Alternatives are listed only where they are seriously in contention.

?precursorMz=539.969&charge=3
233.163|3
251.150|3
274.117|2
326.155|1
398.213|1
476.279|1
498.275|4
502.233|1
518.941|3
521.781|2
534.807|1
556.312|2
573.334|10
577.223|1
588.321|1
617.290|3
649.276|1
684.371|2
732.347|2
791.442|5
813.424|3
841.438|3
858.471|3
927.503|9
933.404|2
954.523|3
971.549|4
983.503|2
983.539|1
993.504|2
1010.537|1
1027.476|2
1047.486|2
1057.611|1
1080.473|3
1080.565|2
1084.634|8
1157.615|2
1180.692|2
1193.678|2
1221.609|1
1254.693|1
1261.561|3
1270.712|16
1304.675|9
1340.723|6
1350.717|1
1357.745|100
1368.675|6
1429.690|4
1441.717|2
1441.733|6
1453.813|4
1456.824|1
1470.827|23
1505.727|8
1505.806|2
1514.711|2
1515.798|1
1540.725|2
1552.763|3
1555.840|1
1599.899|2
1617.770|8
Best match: FLSWILNRYHIR
How sure: 99%
Modifications: none
Molecular formula: C78H116N22O16
Cleavages seen: 7 of 11
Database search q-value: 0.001
Protein: Asparagine--tRNA ligase, cytoplasmic (Nars1, Q8BP47)
Order not fixed by the main ion series: N7-R8, Y9-R12
Annotated peaks: y4 (588.321) | y6 (858.471) | y7 (971.549) | y8 (1084.634) | y9 (1270.712) | y10 (1357.745) | y11 (1470.827) | y6-NH3 (841.438) | y7-NH3 (954.523) | y10-NH3 (1340.723) | y11-NH3 (1453.813) | a2 (233.163) | internal HI (251.150) | internal SW (274.117)

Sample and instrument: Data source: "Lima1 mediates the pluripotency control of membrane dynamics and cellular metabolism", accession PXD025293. The sample was sourced from Mus musculus. Experimental condition: treatment: proximity-dependent biotinylation of Lima1 interactors; extract: anti-biotin antibody enrichment of biotinylated peptides. The digesting enzyme was trypsin. MS/MS acquired on timsTOF Pro. Peaks come from MaxQuant's processed lists, in which most multiply charged fragments are given as 1+.